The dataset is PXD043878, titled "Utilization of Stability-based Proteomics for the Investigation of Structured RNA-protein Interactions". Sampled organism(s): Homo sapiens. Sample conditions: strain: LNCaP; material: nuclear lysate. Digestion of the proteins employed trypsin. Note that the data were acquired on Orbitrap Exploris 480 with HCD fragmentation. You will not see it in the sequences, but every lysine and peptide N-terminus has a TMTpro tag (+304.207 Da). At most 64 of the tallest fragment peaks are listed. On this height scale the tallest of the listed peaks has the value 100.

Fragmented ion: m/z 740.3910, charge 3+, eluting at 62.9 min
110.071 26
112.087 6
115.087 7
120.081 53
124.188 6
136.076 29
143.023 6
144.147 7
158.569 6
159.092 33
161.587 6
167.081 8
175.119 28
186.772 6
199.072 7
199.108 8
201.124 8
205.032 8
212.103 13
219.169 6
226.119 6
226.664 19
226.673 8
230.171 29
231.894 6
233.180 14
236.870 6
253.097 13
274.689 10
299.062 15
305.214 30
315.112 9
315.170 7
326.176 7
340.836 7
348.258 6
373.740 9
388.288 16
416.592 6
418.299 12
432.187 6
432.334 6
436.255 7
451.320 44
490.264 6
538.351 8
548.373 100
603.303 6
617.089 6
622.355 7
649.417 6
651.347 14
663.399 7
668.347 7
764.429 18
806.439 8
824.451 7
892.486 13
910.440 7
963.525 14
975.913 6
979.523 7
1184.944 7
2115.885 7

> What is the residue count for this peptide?
It contains 13 residues.

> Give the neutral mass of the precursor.
The value is 2218.151 Da, the product of (m/z − 1.00728) and 3.

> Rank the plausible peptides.
MNTLQAIWM(+15.99)M(+15.99)DPK
Confidence in the match: secure, 99%

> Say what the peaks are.
548.373 -> y2, 451.320 -> y1, 159.092 -> Imm-W, 305.214 -> cleaved tag, 764.429 -> b4, 651.347 -> b3, 963.525 -> b6, 892.486 -> b5, 274.689 -> y2^2+, 436.255 -> b1, 663.399 -> y3

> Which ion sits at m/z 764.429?
m/z 764.429 = b4; the first 4 residues (MNTL), charge 1+.

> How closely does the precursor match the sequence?
Calculated m/z 740.3888 implies an error of +3.0 ppm.

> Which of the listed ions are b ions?
b1, b3, b4, b5 and b6.

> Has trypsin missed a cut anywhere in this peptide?
No missed cleavages.